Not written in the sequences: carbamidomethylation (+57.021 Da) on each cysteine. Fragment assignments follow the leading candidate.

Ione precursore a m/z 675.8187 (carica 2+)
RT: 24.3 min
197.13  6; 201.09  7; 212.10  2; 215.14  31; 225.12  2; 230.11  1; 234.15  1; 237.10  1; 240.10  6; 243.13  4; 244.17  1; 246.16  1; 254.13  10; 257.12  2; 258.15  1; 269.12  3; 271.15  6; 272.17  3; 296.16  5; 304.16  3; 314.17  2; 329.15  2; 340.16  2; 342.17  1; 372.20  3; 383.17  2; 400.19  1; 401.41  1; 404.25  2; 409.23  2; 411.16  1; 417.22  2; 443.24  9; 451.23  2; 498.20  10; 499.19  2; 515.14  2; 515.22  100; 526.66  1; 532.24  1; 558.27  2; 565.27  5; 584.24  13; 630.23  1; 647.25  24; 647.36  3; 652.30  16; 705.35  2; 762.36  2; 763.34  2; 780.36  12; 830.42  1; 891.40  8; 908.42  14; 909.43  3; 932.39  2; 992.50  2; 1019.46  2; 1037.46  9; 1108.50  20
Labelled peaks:
215.14 → a2
1108.50 → y9
652.30 → y5
908.42 → y7
780.36 → y6
1037.46 → y8
891.40 → y7-NH3
296.16 → b3-H2O
565.27 → y4
243.13 → b2
304.16 → y2
1019.46 → y8-H2O
762.36 → y6-H2O
763.34 → y6-NH3
225.12 → b2-H2O
451.23 → y3
314.17 → b3
329.15 → internal AEQ
Plausible peptides:
1. EIAEQQSNFER	very strong
Elemental formula: C56H87N17O22
Bond coverage: 8 of 10
Species: Leishmania mexicana
Measured neutral mass: 1349.623 Da

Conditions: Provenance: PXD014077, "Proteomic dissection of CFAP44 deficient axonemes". This one is from Leishmania mexicana MHOM/GT/2001/U1103. Sample conditions: strain: MHOM/GT/2001/U1103 Cas9 T7; material: flagellar skeletons (axonemes) of promastigotes; genotype: parental (Cas9 T7); extract: detergent- and salt-insoluble flagellar skeleton fraction. The sample was digested using trypsin. Fragmentation: HCD; instrument: Q Exactive.